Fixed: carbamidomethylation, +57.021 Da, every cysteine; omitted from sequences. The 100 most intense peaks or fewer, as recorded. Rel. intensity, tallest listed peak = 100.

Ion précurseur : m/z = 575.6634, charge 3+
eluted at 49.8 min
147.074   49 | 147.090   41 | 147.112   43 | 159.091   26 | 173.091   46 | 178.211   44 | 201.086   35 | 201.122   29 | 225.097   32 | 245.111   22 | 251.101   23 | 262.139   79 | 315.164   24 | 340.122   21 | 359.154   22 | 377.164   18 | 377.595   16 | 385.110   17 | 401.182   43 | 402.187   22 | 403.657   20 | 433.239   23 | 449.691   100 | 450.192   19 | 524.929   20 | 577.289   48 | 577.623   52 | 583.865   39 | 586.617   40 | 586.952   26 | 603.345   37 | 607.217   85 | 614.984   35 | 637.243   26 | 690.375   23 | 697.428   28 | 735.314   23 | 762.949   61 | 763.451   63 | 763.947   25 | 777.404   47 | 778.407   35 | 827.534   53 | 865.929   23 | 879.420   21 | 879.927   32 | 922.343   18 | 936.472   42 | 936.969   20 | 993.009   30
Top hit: AEMNIGPGKPLPLFLK, 90%
Modifications: none | Calculated mass: 1723.9695 Da | Error: -0.7 ppm | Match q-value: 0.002
Peak annotations: {"147.112": "y1", "173.091": "a2", "201.086": "b2", "583.865": "y11(2+)", "697.428": "y13(2+)", "762.949": "y14(2+)", "763.451": "y14(2+) isotope", "763.947": "y14(2+) 2nd isotope", "827.534": "y7"}

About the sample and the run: The protease here was trypsin. Acquired on Orbitrap Fusion Lumos with HCD.